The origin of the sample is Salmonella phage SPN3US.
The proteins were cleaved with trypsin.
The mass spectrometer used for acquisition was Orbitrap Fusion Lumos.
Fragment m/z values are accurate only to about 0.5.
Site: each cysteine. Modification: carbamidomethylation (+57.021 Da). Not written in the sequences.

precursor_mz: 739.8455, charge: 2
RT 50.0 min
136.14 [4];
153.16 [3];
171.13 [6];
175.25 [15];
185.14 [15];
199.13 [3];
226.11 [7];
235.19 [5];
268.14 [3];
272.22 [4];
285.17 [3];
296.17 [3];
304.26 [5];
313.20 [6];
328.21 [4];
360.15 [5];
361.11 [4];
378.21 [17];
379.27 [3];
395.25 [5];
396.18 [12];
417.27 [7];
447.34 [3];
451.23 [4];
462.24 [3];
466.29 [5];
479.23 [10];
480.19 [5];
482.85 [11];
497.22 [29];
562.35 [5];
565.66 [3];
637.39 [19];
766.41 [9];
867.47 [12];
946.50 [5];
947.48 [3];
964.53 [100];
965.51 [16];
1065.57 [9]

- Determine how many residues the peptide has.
  Residue count: 13.

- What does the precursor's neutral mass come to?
  That works out to 1477.676 Da: (m/z − 1.00728) × 2.

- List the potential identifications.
  (pyro)-QNSTTPTEGYIER
Probability correct: 99%
Other contenders: none found

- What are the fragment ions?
  136.14 Imm-Y, 175.25 y1, 226.11 b2, 285.17 a3, 296.17 b3-NH3, 304.26 y2, 313.20 b3, 396.18 b4-H2O, 417.27 y3, 482.85 y8²⁺, 497.22 b5-H2O, 562.35 y4-H2O, 637.39 y5, 766.41 y6, 867.47 y7, 946.50 y8-H2O, 964.53 y8, 965.51 y8 13C, 1065.57 y9

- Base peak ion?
  That peak, m/z 964.53, is y8: the last 8 residues (PTEGYIER), charge 1+.

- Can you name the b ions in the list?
  b2 and b3.

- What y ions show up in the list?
  y1, y2, y3, y5, y6, y7, y8 and y9.

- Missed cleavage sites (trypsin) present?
  There are none.